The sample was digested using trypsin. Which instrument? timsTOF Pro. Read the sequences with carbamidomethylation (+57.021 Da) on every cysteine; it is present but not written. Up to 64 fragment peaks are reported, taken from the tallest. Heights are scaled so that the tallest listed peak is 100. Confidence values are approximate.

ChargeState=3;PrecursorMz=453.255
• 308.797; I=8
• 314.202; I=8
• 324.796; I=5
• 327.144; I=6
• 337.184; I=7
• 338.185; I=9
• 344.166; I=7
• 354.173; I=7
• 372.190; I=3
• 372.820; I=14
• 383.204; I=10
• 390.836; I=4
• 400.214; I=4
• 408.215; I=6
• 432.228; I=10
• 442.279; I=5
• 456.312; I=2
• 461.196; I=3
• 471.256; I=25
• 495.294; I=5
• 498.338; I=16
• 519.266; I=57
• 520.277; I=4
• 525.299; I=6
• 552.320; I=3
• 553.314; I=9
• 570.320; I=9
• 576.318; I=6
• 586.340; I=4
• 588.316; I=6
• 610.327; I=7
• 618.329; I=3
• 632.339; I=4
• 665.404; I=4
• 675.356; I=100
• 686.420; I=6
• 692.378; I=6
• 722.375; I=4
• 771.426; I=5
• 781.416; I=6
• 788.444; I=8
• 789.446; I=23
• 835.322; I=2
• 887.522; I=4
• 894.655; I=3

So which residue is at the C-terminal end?
R = arginine.

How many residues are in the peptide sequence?
The peptide has 14 residues.

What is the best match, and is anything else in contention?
{"AGATAVVIGVSAWR": "almost certain, 99%"}

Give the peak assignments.
675.356 y6
519.266 y4
471.256 b6
432.228 y3
338.185 y6^2
570.320 b7
788.444 y7
354.173 b5-H2O
344.166 y2-NH3
771.426 y7-NH3
887.522 y8
665.404 b8-H2O
552.320 b7-H2O
618.329 y5
372.190 b5

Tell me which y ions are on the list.
y3, y4, y5, y6, y7 and y8.